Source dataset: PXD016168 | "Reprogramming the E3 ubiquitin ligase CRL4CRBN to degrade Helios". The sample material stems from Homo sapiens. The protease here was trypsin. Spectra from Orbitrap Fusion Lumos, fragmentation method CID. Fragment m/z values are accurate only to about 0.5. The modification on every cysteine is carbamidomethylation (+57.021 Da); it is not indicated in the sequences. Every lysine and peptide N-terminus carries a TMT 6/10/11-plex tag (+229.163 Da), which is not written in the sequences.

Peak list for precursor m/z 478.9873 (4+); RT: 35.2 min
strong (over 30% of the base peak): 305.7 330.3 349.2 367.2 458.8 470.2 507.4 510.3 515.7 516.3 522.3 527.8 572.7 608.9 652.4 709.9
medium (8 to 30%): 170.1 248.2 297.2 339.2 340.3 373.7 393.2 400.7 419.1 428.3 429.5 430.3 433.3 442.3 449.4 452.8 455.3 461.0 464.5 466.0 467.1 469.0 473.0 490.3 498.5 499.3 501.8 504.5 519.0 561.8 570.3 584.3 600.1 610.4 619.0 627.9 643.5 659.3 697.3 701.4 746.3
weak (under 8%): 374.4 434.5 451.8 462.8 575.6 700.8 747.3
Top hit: HQDSWNGLSHEAFR
Confidence in the match: 99%
PTMs: only the fixed ones | Precursor error: +1.1 ppm | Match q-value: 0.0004 | Source protein: Stress-70 protein, mitochondrial (HSPA9, P38646) | Protein positions: 26-39 | Order taken from the database: A12-R14
Identified fragments: 393.2 -> y3 | 522.3 -> y4 | 659.3 -> y5 | 330.3 -> y5^2+ | 746.3 -> y6 | 430.3 -> y7^2+ | 458.8 -> y8^2+ | 515.7 -> y9^2+ | 608.9 -> y10^2+ | 652.4 -> y11^2+ | 709.9 -> y12^2+ | 367.2 -> b1 | 248.2 -> b2^2+ | 610.4 -> b3 | 305.7 -> b3^2+ | 697.3 -> b4 | 349.2 -> b4^2+ | 442.3 -> b5^2+ | 499.3 -> b6^2+ | 527.8 -> b7^2+ | 584.3 -> b8^2+ | 627.9 -> b9^2+ | 700.8 -> y12-18^2+ | 339.2 -> a1 | 747.3 -> y6 iso1